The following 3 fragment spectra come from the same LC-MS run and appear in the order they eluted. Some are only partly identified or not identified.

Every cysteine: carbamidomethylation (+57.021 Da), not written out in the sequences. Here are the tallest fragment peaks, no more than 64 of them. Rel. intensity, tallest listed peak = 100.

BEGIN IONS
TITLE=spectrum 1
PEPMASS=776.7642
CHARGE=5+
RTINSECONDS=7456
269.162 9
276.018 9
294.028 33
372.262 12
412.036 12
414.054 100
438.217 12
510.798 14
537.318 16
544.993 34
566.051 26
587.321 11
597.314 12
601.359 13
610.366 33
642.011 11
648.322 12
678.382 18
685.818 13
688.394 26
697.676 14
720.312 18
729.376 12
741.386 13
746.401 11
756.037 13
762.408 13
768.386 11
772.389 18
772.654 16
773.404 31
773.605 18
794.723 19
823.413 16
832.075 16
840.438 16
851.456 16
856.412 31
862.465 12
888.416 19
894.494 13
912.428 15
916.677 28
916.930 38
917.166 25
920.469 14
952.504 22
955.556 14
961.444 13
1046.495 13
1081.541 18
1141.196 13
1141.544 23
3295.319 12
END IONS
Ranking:
1) SQLEESISQLRHYCEPYTTWCQETYSQTKPK selected as M+2 [possible, 55%]
Measured neutral mass: 3878.785 Da (M+2 peak)
Fragment ions: y_3 +KPK = 372.26; y_5 +QT = 601.36; y_6 +S = 688.39; y_7 +Y = 851.46; y_8 +T = 952.50; y_9 +E = 1081.54

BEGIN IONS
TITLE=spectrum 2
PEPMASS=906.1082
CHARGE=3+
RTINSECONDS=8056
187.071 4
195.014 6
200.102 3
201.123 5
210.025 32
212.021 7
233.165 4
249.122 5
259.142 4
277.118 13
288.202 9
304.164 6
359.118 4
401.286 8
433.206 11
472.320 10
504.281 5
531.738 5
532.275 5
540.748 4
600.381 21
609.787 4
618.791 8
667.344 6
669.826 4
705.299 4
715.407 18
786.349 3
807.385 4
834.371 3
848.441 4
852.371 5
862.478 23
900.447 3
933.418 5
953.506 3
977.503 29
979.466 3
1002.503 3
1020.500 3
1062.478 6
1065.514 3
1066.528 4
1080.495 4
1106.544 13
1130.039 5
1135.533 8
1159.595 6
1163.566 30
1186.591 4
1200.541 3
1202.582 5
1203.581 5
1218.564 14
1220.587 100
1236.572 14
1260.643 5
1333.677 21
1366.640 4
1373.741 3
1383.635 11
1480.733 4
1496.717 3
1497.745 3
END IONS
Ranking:
1) GVFEVKSTN(+0.98)GDTFLGGEDFDQALLR [probable, 95%]
Modified residues: deamidation on N9; Measured neutral mass: 2715.303 Da; Stretches of unproven order: G1-F3, K6-T8, N9-G10, L24-R25
Fragment ions: y_2 +LR = 288.20; y_3 +L = 401.29; y_4 +A = 472.32; y_5 +Q = 600.38; y_6 +D = 715.41; y_7 +F = 862.48; y_8 +D = 977.50; y_9 +E = 1106.54; y_10 +G = 1163.57; y_11 +G = 1220.59; y_12 +L = 1333.68; y_12++ = 667.34; y_13 +F = 1480.73; b_3 +GVF = 304.16; b_4 +E = 433.21; b_5 +V = 532.28; b_8 +KST = 848.44; b_10 +N(+0.98)G = 1020.50; b_11 +D = 1135.53; b_12 +T = 1236.57; b_12++ = 618.79; b_13 +F = 1383.64; b_14 +L = 1496.72; y_11-H2O = 1202.58; b_12-H2O = 1218.56; b_12-H2O++ = 609.79; a_5 = 504.28; int. GE = 187.07; int. QA = 200.10; int. TF = 249.12; int. FE = 277.12; int. GGED = 359.12; y_11-H2O 13C = 1203.58

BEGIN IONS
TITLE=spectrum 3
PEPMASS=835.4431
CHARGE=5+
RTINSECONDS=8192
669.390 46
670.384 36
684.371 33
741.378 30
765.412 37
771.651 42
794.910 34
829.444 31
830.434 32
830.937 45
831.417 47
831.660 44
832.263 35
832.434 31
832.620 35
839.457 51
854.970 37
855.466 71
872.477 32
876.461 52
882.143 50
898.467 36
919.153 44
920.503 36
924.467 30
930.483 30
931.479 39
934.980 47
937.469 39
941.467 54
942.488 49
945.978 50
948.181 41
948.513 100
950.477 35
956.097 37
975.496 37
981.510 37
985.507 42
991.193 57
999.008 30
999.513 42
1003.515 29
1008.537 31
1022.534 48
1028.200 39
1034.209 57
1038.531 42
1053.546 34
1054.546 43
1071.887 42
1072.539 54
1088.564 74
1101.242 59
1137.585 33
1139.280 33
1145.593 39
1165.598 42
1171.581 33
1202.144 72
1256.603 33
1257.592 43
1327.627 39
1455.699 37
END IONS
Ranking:
1) SAAASNLSGLSLQEAQQILNVSKLSPEEVQ(+0.98)KNYEHLFK selected as M+1 [possible, 40%]
2) SAAASNLSGLSLQEAQQILNVSKLSPEEVQKN(+0.98)YEHLFK selected as M+1 [unlikely, 15%]
3) SAAASNLSGLSLQEAQQILNVSKLSPEEVQKNYEHLFK selected as M+2 [unlikely, 10%]
The 1 Da shift has two readings: isotope or deamidation.
Measured neutral mass: 4172.179 Da (M+1 peak)
Fragment ions, assuming the first: y_7 = 950.48; y_13++ = 831.42; y_15++ +LS = 931.48; y_18++ +VSK = 1088.56; y_19++ +N = 1145.59; y_20++ +L = 1202.14; y_21+++ +I = 839.46; y_22+++ +Q = 882.14; y_24+++ +AQ = 948.51; y_26+++ +QE = 1034.21; y_27+++ +L = 1071.89; b_11-H2O = 941.47; b_12-H2O = 1054.55

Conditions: Species listed for the study: Homo sapiens and Mus musculus. Protease for the digest: trypsin. Run on Q Exactive.